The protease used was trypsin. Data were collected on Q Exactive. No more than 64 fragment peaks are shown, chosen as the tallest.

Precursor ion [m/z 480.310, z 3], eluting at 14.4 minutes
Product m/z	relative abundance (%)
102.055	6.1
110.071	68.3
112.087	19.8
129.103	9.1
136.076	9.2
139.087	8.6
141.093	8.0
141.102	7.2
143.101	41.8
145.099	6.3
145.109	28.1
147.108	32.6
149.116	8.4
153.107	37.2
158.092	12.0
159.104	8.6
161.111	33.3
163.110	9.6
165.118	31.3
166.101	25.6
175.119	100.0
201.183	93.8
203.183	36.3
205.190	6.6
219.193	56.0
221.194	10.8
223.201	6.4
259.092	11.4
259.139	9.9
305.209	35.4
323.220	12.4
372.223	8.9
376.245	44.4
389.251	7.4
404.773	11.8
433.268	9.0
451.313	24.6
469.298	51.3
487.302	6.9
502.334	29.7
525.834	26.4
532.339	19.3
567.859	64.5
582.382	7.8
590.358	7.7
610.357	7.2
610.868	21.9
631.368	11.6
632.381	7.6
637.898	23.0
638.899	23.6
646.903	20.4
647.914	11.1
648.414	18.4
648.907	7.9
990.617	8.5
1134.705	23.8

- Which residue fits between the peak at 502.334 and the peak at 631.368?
  The step is 129.034; glutamate (E) has residue mass 129.043 and matches it.

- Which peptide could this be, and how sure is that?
  (itraq8)-AK(itraq8)EILTR
Probability correct: 0.99

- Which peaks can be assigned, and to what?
  y1 = 175.12, b3++ = 469.30, b1 = 376.25, cleaved tag = 305.21, y4 = 502.33, b4++ = 525.83, imm(R-NH3) = 112.09, y6++ = 532.34, y1-NH3 = 158.09, b2++ = 404.77, y5 = 631.37, y2-NH3 = 259.14, y3-NH3 = 372.22, b5++ = 582.38, y3 = 389.25, imm(E) = 102.06

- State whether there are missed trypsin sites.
  1, namely after K2.

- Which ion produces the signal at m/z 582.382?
  The m/z 582.382 peak is b5++, meaning the first 5 residues (AKEIL), charge 2+.